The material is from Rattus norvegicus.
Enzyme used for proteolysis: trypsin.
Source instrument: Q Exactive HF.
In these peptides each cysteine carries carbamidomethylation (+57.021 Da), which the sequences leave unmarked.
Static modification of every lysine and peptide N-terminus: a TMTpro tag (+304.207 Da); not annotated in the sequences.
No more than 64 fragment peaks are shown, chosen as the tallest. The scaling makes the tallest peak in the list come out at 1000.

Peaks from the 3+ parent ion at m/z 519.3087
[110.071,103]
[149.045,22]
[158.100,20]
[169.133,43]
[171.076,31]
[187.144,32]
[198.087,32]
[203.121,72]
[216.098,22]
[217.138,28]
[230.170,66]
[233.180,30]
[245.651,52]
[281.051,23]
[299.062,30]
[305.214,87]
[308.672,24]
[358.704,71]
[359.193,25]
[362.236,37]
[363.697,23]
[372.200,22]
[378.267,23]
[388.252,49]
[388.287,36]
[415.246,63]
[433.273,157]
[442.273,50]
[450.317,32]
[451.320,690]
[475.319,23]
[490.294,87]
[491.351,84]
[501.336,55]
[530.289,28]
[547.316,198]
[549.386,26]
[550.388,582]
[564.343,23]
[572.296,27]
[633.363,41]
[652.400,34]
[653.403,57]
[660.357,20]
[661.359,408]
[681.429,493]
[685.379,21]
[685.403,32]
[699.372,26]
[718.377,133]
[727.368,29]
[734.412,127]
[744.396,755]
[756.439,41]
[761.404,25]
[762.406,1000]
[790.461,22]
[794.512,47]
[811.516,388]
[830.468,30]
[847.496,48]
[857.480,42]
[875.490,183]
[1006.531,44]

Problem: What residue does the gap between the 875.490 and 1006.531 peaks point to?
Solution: The gap amounts to 131.041; the matching residue is methionine (M) at residue mass 131.040.

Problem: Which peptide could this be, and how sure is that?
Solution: QGGNTLMVK
Probability: 99%
Next best: none found

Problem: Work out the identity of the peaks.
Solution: 762.406 b5, 744.396 b5-18, 451.320 y1, 550.388 y2, 681.429 y3, 661.359 b4, 547.316 b3, 875.490 b6, 433.273 b1, 734.412 a5, 490.294 b2, 305.214 whole tag, 847.496 a6, 794.512 y4, 1006.531 b7, 857.480 b6-18, 633.363 a4, 198.087 internal NT-18, 530.289 b3-17, 216.098 internal NT

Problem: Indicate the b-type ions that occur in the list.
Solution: b1, b2, b3, b4, b5, b6 and b7.

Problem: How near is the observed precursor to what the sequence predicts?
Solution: Theoretical m/z = 519.3089, thus error = -0.4 ppm.

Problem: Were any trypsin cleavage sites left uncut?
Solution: The peptide contains none.